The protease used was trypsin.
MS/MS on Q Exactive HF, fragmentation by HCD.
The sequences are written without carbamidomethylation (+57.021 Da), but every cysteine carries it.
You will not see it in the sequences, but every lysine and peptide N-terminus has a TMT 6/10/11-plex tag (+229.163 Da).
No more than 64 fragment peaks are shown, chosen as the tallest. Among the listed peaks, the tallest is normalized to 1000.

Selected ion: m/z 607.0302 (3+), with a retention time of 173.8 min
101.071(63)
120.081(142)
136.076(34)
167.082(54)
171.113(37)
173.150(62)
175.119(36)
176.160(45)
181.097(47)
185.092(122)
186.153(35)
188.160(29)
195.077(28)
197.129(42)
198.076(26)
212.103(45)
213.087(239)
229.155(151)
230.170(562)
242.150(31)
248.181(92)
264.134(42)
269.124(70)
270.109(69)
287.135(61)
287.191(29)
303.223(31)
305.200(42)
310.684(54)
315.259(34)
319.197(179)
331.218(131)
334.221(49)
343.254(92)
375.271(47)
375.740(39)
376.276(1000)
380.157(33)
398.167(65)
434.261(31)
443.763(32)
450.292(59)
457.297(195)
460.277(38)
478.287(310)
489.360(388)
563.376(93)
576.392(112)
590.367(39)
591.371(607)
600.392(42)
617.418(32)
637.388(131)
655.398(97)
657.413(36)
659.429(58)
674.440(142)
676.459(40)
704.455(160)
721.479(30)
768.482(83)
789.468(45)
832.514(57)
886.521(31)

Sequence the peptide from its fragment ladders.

Neutral precursor mass: 1818.069 Da, from m/z 607.0302 at charge 3+.

y ions, from the C-terminus, starting at water plus a proton (19.018):
y1 376.276: +357.258 = K(+229.16)
y2 489.360: +113.084 = L/I
y3 617.418: +128.058 = Q
y4 674.440: +57.022 = G
y5 789.468: +115.028 = D
y6 886.521: +97.053 = P
From the final y ion to the full peptide (MH+): 932.56 = a stretch that the mass alone does not identify

b series, read from the N-terminus, beginning at a proton (1.007):
b1 331.218: +330.211 = T with the terminal +229.16
b2 478.287: +147.069 = F
b3 591.371: +113.084 = L/I
b4 704.455: +113.084 = L/I
b5 832.514: +128.059 = Q

b 832.514 plus y 886.521 differs from the neutral mass plus two protons by 101.05 = T

The peptide matched here is TFLLQTPDGQIK; its mass is calculated as 1818.066 Da. These steps cannot tell L from I.

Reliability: 99%
Explained peaks:
* 101.07 = imm Q
* 120.08 = imm F
* 185.09 = int(PD-CO)
* 213.09 = int(PD)
* 230.17 = intact tag
* 242.15 = int(LQ)
* 270.11 = int(PDG)
* 303.22 = a1+
* 331.22 = b1+
* 376.28 = y1+
* 398.17 = int(PDGQ)
* 443.76 = y6++
* 450.29 = a2+
* 460.28 = b2-H2O+
* 478.29 = b2+
* 489.36 = y2+
* 563.38 = a3+
* 591.37 = b3+
* 600.39 = y3-NH3+
* 617.42 = y3+
* 657.41 = y4-NH3+
* 674.44 = y4+
* 676.46 = a4+
* 704.46 = b4+
* 789.47 = y5+
* 832.51 = b5+
* 886.52 = y6+